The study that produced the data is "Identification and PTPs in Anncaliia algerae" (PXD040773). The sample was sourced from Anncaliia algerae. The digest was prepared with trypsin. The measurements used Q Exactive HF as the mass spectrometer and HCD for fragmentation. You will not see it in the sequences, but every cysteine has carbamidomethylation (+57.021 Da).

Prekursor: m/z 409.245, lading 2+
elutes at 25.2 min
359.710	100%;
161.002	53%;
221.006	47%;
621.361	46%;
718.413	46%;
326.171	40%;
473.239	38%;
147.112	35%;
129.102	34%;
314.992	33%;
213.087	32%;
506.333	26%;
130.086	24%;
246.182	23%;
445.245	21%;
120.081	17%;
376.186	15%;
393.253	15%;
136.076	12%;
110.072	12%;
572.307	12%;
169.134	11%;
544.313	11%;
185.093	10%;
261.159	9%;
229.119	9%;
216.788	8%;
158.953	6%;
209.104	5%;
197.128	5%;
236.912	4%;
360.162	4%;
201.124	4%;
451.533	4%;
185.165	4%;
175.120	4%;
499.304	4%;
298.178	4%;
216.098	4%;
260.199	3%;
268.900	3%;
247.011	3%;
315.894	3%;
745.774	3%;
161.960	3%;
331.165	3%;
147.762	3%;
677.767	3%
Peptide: VPDLFVK
Probability: 0.99
Mods: none | Elemental formula: C40H64N8O10 | Bonds covered: 6 of 6 | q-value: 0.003 | Protein: 40S ribosomal protein S1 (H312_01380, A0A059F1W5) | Neutral mass: 816.475 Da
Fragment ions: {"147.11": "y1", "246.18": "y2", "393.25": "y3", "506.33": "y4", "621.36": "y5", "718.41": "y6", "359.71": "y6++", "197.13": "b2", "572.31": "b5", "129.10": "y1-H2O", "130.09": "y1-NH3", "169.13": "a2", "544.31": "a5", "185.09": "PD-CO internal", "201.12": "DL-CO internal", "213.09": "PD internal", "229.12": "DL internal", "261.16": "LF internal", "326.17": "PDL internal", "376.19": "DLF internal", "473.24": "PDLF internal", "120.08": "immonium F"}